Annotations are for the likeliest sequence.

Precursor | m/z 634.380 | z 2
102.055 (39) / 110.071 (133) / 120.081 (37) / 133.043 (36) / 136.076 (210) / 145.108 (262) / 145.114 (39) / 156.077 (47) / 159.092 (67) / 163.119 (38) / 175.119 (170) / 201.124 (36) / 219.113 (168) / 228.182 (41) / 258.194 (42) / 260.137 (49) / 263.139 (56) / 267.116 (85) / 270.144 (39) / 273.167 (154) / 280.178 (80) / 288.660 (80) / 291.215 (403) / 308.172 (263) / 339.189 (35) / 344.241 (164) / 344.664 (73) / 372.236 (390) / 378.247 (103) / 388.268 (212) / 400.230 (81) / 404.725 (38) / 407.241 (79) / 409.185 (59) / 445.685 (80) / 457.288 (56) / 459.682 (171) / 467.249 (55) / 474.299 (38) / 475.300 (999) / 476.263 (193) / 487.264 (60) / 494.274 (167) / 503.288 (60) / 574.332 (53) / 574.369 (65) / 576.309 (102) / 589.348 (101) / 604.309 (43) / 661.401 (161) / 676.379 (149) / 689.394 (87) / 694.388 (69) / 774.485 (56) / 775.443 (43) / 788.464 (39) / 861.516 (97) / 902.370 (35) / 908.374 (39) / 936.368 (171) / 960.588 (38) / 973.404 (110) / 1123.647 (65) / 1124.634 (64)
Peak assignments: 291.22 y1 | 378.25 y2 | 475.30 y3 | 574.37 y4 | 661.40 y5 | 774.49 y6 | 861.52 y7 | 960.59 y8 | 308.17 b1 | 407.24 b2 | 494.27 b3 | 694.39 b5 | 457.29 y3-H2O | 476.26 b3-H2O | 589.35 b4-H2O | 676.38 b5-H2O | 775.44 b6-H2O | 280.18 a1 | 201.12 int(SI) | 136.08 Imm-Y | 145.11 cleaved tag
Putative peptide: [+144.1021]-YVSISVPSK[+144.1021]
Conf.: high
Modified residues: an iTRAQ 4-plex tag on the N-terminus and an iTRAQ 4-plex tag on K9
Molecular formula: C53[13C]6H98N12[15N]2O16
Matched intensity: 50%
Bond coverage: 8 of 8
From protein: Adenosine 3'-phospho 5'-phosphosulfate transporter 2 (Slc35b3, Q922Q5)
Protein positions: 11-19
Organism: Mus musculus
Neutral mass: 1266.745 Da

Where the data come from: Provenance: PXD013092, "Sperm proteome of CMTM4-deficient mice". The sample was taken from Mus musculus. Conditions of this sample: material: sperm; itraq mix: Cmtm4 knockout and wild type. Protein cleavage by trypsin. Spectra were acquired on Q Exactive.